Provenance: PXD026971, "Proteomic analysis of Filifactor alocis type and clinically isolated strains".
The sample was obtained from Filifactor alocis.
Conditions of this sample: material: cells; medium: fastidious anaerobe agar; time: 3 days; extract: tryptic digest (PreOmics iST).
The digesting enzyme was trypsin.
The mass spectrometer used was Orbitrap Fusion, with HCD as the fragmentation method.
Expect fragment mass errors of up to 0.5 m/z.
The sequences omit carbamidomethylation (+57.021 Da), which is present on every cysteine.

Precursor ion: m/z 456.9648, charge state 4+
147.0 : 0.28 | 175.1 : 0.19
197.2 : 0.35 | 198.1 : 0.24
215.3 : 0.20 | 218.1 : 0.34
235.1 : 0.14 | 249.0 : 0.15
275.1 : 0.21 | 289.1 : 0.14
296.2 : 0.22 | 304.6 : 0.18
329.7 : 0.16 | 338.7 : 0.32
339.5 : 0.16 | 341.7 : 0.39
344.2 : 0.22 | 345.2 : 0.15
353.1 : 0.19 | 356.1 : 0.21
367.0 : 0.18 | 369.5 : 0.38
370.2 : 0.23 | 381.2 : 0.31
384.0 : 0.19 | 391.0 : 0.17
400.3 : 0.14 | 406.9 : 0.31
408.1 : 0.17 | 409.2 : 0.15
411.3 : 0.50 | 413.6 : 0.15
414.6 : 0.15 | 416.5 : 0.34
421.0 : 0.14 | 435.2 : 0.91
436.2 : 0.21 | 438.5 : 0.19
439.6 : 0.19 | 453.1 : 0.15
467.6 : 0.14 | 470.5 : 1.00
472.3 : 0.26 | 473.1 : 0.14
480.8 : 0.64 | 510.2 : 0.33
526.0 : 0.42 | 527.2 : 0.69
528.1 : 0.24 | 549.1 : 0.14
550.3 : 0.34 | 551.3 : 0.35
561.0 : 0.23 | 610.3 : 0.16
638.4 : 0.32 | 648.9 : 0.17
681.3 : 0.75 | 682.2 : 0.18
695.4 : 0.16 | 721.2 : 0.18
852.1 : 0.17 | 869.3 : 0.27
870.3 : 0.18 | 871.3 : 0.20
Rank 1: ELREQTQAGMMDCKK
Conf.: confident, 99%
Molecular formula: C72H125N23O26S3; Calculated mass: 1823.8328 Da; Explained intensity: 27%; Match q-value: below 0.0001; From protein: Elongation factor Ts (tsf, D6GRY0); Position in protein: 10-24; Residues the ladder does not order: E1-A8, G9-M10
Fragment matches:
- y3+, 435.2
- y5+, 681.3
- y4+, 550.3
- y3++, 218.1
- b4-H2O+, 510.2
- b11++, 638.4
- b3-H2O+, 381.2
- y1+, 147.0
- y7+, 869.3
- y2+, 275.1
- y3+ iso1, 436.2
- y5+ iso1, 682.2
- y7+ iso1, 870.3